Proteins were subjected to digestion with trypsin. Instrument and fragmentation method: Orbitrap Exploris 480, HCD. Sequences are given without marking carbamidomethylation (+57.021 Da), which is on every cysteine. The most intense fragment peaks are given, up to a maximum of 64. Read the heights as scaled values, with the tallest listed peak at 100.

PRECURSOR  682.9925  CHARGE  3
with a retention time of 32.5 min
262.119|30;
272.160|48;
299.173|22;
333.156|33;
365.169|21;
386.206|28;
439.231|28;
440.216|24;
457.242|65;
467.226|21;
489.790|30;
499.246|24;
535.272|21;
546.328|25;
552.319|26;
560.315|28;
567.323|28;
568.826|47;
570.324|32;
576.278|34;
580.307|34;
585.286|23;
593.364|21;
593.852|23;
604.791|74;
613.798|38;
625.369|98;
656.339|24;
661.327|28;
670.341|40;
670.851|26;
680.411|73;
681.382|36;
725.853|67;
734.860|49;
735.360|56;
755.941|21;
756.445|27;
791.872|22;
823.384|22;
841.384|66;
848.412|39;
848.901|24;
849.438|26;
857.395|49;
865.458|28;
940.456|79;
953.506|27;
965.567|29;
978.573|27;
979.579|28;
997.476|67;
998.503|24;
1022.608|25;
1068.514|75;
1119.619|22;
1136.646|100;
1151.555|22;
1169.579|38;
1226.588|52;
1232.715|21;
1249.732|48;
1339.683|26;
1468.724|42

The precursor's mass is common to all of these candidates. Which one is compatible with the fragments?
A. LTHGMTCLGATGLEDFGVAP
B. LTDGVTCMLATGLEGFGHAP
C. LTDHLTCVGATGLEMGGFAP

LTDHLTCVGATGLEMGGFAP, candidate C. Match counts for b and y ions: 0 for A, 2 for B and 16 for C.

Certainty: 99%
Fragment assignments:
mz,ion
262.119,internal GGF
272.160,internal TGL
333.156,internal GGFA
439.231,a4
467.226,b4
499.246,b9++
552.319,a5
576.278,b11-H2O++
580.307,b5
585.286,b11++
604.791,b12-H2O++
613.798,b12++
661.327,b13-H2O++
670.341,b13++
725.853,b14-H2O++
734.860,b14++
735.360,b14++ isotope
823.384,b7-H2O
841.384,b7
857.395,b17++
940.456,b8
997.476,b9
1068.514,b10
1151.555,b11-H2O
1169.579,b11
1226.588,b12
1339.683,b13
1468.724,b14